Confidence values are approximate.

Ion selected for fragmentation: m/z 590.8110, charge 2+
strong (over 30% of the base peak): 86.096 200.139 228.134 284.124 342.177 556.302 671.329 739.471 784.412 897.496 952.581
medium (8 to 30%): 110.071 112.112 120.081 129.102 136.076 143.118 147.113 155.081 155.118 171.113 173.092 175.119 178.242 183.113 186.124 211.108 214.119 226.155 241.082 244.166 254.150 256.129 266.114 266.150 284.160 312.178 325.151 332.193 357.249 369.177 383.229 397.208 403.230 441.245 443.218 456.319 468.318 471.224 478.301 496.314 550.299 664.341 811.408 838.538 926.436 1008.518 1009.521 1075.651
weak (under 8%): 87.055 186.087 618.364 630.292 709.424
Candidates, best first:
1. [Delta:H(2)C(2)]-EQIIDLMHR | 85%
Calculated monoisotopic mass: 1179.6070 Da | Error: +0.4 ppm | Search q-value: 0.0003
Peak assignments:
86.096	immonium L/I
110.071	immonium H
175.119	y1
256.129	a2
266.114	b2-18
284.124	b2
312.178	y2
397.208	b3
443.218	y3
556.302	y4
671.329	y5
784.412	y6
897.496	y7

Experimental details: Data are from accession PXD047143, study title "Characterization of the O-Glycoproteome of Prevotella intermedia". The sample is from Prevotella intermedia ATCC 25611 = DSM 20706. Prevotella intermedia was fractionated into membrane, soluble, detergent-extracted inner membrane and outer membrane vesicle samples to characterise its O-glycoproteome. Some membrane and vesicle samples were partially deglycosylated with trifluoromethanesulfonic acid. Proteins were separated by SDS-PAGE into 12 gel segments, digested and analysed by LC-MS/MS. Conditions of this sample: strain: ATCC 25611. The proteins had been digested by trypsin. Tandem mass spectra were obtained on Orbitrap Fusion Lumos by means of HCD fragmentation.